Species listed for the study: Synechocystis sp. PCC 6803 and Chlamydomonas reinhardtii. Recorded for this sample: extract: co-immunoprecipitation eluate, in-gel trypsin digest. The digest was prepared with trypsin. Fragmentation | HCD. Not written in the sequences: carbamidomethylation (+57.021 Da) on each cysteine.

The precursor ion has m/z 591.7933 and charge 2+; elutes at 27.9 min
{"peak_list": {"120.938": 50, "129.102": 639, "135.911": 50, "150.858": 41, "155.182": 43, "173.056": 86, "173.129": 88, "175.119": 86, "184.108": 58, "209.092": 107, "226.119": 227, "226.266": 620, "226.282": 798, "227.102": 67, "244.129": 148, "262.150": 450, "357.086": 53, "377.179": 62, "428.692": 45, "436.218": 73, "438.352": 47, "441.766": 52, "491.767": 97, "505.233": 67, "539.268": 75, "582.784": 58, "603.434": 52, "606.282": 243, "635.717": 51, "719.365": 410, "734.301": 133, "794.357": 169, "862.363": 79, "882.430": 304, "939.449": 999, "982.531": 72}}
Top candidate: DKGYLTQDSR (confidence 0.99)
Molecular formula: C49H79N15O19
Error: +3.7 ppm
Bond coverage: 8 of 9
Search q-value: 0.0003
Protein match: Small ribosomal subunit protein uS9c (rps9, O20029)
Position in protein: 161-170
Organism: Chlamydomonas reinhardtii
Measured neutral mass: 1181.572 Da
Peaks accounted for: {"175.119": "y1", "262.150": "y2", "377.179": "y3", "505.233": "y4", "606.282": "y5", "719.365": "y6", "882.430": "y7", "939.449": "y8", "244.129": "b2", "226.119": "b2-H2O", "227.102": "b2-NH3", "582.784": "parent-H2O 2+"}